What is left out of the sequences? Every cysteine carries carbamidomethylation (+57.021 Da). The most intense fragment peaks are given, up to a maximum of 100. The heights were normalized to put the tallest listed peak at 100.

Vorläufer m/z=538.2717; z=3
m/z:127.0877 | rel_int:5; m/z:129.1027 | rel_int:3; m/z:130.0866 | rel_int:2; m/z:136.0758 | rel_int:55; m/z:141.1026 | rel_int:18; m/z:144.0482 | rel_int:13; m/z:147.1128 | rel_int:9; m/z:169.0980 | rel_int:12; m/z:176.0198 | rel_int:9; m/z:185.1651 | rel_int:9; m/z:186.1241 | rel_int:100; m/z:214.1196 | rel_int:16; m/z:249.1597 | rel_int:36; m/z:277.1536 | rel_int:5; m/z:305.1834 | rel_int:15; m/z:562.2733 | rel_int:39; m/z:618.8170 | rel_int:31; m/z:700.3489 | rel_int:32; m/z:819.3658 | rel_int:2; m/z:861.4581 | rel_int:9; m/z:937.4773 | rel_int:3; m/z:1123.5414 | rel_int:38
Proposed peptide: NVYLGEYTRPDGTK 90%
Mods: none
Formula: C71H109N19O24
Theoretical neutral mass: 1611.7893 Da
Error: +2.5 ppm
Share of listed intensity explained: 83%
Neutral mass: 1611.793 Da
Explained peaks:
ion	m/z
y1	147.1128
y3	305.1834
y8	937.4773
y10	1123.5414
y10++	562.2733
y11++	618.8170
y12++	700.3489
b2	214.1196
y1-H2O	129.1027
y1-NH3	130.0866
a2	186.1241
internal YL-CO	249.1597
internal YL	277.1536
immonium Y	136.0758

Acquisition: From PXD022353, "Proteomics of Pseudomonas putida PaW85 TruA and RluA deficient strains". Sampled organism(s): Pseudomonas putida KT2440. The enzyme used for digestion was trypsin. For these measurements the instrument was LTQ Orbitrap XL.